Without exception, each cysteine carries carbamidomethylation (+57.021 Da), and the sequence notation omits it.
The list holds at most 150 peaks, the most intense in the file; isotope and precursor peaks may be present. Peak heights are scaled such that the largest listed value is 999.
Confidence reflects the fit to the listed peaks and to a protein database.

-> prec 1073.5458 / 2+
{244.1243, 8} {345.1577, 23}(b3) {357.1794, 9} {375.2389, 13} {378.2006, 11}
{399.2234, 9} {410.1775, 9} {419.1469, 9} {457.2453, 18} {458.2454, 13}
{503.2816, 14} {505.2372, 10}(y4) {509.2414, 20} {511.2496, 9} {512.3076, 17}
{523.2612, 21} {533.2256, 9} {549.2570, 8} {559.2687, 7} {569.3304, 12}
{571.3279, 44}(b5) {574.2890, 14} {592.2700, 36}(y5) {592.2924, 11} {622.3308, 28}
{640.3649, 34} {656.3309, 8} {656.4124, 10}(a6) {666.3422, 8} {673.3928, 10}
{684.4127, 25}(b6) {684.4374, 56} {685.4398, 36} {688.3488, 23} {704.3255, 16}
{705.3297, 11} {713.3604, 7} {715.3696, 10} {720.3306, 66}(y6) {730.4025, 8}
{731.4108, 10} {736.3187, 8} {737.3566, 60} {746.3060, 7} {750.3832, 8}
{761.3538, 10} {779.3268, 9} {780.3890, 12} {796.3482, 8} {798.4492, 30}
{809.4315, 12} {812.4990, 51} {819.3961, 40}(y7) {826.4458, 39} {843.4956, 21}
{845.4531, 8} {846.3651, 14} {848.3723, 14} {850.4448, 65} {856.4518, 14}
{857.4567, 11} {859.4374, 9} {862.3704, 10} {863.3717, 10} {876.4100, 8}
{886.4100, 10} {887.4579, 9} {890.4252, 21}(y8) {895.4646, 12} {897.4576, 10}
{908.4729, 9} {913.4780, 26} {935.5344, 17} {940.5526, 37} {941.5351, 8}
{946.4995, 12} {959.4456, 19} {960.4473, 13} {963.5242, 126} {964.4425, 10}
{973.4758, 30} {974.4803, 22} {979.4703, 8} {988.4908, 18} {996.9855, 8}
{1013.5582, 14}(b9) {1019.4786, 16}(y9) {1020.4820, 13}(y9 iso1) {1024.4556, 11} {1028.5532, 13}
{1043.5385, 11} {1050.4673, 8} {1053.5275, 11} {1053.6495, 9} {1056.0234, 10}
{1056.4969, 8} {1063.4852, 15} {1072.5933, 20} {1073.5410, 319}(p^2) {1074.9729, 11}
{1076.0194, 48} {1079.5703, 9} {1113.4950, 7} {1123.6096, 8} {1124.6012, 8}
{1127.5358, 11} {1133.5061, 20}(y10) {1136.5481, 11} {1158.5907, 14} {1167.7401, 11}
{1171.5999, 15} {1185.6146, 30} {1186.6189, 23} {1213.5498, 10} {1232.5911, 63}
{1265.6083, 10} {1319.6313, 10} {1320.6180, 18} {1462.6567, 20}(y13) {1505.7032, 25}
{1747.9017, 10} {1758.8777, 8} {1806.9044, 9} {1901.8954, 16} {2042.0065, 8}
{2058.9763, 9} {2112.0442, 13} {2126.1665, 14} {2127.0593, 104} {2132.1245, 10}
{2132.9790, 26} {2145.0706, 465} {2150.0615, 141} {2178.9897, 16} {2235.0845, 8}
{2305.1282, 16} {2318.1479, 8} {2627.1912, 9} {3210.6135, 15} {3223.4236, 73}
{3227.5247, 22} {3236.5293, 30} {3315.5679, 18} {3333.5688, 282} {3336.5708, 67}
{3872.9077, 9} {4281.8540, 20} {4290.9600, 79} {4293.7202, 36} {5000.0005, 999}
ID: LACLLLDTINEAVQSTNDR
P(correct): 0.90
Competing matches: n/a
Mods: only the fixed ones
Formula: C89H152N26O33S
Calculated mass: 2145.0736 Da
Precursor error: +1.6 ppm
Backbone bonds with an ion: 10 of 18
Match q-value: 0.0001
Another precursor seems to contribute: GILDLQWSPNDGNLLMSSGK (2+, m/z 1073.04): y4 378.2006, b4 399.2234, y5 509.2414, b5 512.3076, b6 640.3649, b7 826.4458, b8 913.4780, y12 1232.5911, y13 1319.6313, y14 1505.7032

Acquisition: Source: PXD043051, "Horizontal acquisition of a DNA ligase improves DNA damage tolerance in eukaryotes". Sample origin: Adineta vaga. The sample: material: whole animal soluble protein extract. The peptides result from digestion with trypsin. MS instrument: timsTOF Pro.